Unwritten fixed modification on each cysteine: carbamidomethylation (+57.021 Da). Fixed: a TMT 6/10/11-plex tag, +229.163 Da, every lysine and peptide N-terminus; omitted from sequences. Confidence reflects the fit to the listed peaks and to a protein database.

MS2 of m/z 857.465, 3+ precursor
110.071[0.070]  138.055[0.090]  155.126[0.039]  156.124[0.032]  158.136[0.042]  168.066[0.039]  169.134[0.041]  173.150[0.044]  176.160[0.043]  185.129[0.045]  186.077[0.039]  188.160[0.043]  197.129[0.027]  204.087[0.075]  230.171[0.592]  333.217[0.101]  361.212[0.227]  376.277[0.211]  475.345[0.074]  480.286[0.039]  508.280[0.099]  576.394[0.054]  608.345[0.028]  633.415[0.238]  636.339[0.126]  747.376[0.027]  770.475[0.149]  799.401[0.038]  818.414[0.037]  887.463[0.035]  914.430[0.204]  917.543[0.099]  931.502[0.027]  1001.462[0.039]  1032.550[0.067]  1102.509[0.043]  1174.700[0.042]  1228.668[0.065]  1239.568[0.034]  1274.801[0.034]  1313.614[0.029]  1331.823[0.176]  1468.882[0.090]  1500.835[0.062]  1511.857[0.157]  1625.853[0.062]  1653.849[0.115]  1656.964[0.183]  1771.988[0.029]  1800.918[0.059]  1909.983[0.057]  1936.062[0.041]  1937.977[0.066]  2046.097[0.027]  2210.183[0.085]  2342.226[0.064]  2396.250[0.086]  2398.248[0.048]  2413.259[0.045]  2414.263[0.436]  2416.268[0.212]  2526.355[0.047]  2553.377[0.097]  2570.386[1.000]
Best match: MFQYDSTHGKFHGTVK
P(correct): 0.99
Could also be: nothing close
Chemical formula: C109[13C]12H183N26[15N]3O30S | Protein: Glyceraldehyde-3-phosphate dehydrogenase (GAPDH, P04406) | Residues the ladder does not order: none
Explained peaks:
ion	m/z
y1	376.277
y2	475.345
y3	576.394
y4	633.415
y5	770.475
y6	917.543
y7	1274.801
y8	1331.823
y9	1468.882
y11	1656.964
y12	1771.988
y15	2210.183
b1	361.212
b2	508.280
b3	636.339
b4	799.401
b5	914.430
b6	1001.462
b7	1102.509
b8	1239.568
b10	1653.849
b11	1800.918
b12	1937.977
y14-NH3	2046.097
a1	333.217
a2	480.286
a3	608.345
a10	1625.853
a12	1909.983
parent	2570.386
imm H	110.071
cleaved tag	230.171

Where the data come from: Source organism: Homo sapiens. Digestion was done with trypsin. The data come from Q Exactive HF-X. Fragments with a clear isotope pattern were recalculated as singly charged ions.